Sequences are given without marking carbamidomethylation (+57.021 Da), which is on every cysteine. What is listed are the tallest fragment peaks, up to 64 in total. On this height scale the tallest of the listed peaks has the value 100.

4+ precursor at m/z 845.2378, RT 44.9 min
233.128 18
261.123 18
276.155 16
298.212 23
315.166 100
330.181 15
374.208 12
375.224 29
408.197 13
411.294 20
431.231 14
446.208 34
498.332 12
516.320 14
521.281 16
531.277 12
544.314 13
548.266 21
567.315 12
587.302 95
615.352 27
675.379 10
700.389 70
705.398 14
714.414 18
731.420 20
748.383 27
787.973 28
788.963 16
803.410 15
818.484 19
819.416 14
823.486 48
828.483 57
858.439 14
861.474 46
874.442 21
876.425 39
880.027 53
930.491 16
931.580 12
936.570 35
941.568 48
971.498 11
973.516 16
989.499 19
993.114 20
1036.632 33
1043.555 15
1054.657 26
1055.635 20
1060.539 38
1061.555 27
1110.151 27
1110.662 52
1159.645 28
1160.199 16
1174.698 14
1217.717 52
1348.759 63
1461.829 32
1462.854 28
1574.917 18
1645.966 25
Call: SVQMPYLGLAVFSLLLALIMYLLKLPDVEK, low, 50%; SVQMPYLGLAVFSLILALIMYLLKLPDVEK, low, 50%
Precursor neutral mass: 3376.922 Da
Ion assignments (top candidate):
ion	m/z
b3	315.166
y5	587.302
y6	700.389
y11	1348.759
y7	828.483
y15++	880.027
y10	1217.717
y8	941.568
y14++	823.486
b8	876.425
b10	1060.539
y16++	936.570
b4	446.208
y18++	1036.632
y12	1461.829
y3	375.224
y13++	787.973
y19++	1110.151
internal PYLGLA	615.352
y9	1054.657
y14	1645.966
internal LLA	298.212
y12++	731.420
internal LLLA	411.294
y17++	993.114
b9	989.499
internal PY-CO	233.128
y13	1574.917
internal PY	261.123
internal LIMY	521.281
y2	276.155
b7	819.416
internal PYLG	431.231
internal IMY	408.197
internal PYLGL	544.314
internal PYL	374.208
b9-H2O	971.498

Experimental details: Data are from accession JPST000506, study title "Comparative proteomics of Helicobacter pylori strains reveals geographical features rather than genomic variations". The sample: organism: Helicobacter pylori. The peptides result from digestion with trypsin.